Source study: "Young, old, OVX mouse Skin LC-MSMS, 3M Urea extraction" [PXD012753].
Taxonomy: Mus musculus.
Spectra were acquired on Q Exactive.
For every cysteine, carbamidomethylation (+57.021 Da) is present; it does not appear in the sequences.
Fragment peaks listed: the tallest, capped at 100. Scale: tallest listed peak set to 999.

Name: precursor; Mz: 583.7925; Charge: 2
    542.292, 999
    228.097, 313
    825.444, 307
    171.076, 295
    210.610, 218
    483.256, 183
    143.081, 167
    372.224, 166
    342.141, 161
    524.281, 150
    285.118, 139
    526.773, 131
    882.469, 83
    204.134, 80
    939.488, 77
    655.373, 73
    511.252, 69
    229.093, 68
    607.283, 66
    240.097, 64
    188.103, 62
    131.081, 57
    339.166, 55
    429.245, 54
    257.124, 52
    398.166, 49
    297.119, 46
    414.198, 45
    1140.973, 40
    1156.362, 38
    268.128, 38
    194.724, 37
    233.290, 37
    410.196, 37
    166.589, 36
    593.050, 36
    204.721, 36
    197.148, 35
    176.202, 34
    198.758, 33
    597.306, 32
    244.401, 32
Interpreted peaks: y2 = 204.134; y4 = 372.224; y5 = 429.245; y6 = 542.292; y7 = 655.373; y9 = 825.444; y10 = 882.469; y11 = 939.488; y12^2+ = 526.773; b3 = 228.097; b4 = 285.118; b5 = 342.141; b8-18 = 607.283; a4 = 257.124; int GP(+15.99)-28 = 143.081; int GP(+15.99) = 171.076; int P(+15.99)GP = 268.128; int P(+15.99)GPA = 339.166; int P(+15.99)GGP(+15.99)G = 398.166; int P(+15.99)GGP(+15.99)GL = 511.252
Leading candidate: GGP(+15.99)GGP(+15.99)GLP(+15.99)GPAGK [0.99]
Mods: oxidation on P3, oxidation on P6 and oxidation on P9
Molecular formula: C49H79N15O18
Theoretical neutral mass: 1165.5728 Da
Mass error: -2.0 ppm
Explained intensity: 71%
Backbone bonds with an ion: 9 of 13
From protein: Collagen alpha-1(III) chain (Col3a1, P08121)
Position in protein: 596-609
Precursor neutral mass: 1165.570 Da